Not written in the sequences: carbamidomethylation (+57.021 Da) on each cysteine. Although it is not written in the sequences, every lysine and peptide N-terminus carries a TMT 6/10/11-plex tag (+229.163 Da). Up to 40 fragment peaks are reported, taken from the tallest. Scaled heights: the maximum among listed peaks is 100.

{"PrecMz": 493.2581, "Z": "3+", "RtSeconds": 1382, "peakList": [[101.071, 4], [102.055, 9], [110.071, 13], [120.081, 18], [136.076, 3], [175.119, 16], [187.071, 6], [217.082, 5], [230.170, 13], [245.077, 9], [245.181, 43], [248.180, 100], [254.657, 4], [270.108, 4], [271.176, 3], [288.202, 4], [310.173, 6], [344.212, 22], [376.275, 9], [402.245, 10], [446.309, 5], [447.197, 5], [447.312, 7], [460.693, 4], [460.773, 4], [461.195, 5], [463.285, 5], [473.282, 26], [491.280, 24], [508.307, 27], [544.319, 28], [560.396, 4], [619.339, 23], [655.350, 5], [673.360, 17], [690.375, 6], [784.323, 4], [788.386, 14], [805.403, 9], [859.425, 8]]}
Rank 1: NFQADEAANIR
Reliability: firm, 99%
Mods: only the fixed ones
Calculated monoisotopic mass: 1476.7524 Da
Bonds covered: 10 of 10
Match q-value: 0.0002
Measured neutral mass: 1476.752 Da
Stretches of unproven order: none
What each peak is:
544.319	y5
473.282	y4
491.280	b2
619.339	b3
344.212	b1
120.081	F immonium
673.360	y6
175.119	y1
788.386	y7
230.170	whole tag
402.245	y3
102.055	E immonium
245.077	int(DE)
805.403	b5
859.425	y8
690.375	b4
187.071	int(AD)
655.350	y6-H2O
463.285	a2
217.082	int(DE-CO)
288.202	y2
101.071	Q immonium
271.176	y2-NH3

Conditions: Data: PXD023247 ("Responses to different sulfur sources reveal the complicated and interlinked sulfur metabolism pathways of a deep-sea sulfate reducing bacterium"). Species: Oceanidesulfovibrio marinus. Sample details: run type: fraction series; strain: CS1; material: cells. Cleaved with trypsin. Fragmentation was carried out by HCD, with Q Exactive Plus as the instrument.